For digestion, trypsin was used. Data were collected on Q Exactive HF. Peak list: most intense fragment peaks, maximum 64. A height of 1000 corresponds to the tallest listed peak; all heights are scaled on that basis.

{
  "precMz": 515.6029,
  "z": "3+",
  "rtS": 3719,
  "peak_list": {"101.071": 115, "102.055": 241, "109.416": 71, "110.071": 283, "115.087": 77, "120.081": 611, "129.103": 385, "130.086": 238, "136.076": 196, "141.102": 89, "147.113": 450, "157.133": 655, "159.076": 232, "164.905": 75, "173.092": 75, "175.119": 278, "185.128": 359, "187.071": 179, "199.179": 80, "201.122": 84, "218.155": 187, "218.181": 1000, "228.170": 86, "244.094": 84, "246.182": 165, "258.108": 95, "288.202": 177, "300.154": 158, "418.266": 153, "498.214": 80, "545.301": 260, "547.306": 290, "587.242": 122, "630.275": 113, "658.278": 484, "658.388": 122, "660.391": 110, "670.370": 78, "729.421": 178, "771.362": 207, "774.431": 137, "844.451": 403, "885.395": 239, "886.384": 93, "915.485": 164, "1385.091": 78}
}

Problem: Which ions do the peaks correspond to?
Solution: 147.113 is y1 +K, 246.182 is y2 +V, 418.266 is y4 +TA, 547.306 is y5 +E, 660.391 is y6 +I, 774.431 is y7 +N, 187.071 is b2 +DA, 587.242 is b5 +ERD, 658.278 is b6 +A, 771.362 is b7 +L, 885.395 is b8 +N, 129.103 is y1-18, 130.086 is y1-17, 228.170 is y2-18, 201.122 is y4-17(2+), 159.076 is a2, 300.154 is int DAL, 102.055 is immonium E

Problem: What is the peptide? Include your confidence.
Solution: {"DAERDALNIETAVK": "high, 99%"}

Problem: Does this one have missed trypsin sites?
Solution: 1, namely after R4.

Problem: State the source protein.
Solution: Annexin A2 (Anxa2, P07356), residues 34 to 47.

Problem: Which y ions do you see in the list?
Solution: y1, y2, y4, y5, y6 and y7.